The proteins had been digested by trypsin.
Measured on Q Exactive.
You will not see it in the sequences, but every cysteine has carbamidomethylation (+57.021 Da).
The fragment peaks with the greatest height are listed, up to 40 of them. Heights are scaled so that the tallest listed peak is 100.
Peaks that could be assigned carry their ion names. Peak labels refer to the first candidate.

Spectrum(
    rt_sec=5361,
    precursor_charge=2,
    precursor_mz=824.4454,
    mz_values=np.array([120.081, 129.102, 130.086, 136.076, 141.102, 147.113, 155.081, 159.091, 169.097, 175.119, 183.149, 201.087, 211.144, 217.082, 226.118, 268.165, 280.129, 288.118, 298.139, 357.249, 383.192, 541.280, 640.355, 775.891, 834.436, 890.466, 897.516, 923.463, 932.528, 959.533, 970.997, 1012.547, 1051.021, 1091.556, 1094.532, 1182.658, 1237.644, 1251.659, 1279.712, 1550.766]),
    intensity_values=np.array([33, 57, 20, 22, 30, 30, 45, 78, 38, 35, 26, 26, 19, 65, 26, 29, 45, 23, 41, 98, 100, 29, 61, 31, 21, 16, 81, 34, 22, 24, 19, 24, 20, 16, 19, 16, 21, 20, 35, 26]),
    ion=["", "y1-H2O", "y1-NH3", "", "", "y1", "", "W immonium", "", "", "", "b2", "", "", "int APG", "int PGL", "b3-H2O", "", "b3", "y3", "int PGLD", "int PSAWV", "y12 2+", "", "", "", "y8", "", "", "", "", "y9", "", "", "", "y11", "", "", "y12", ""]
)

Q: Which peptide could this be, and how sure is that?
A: EAPAPGLDPSAWVPLK (confidence 99%)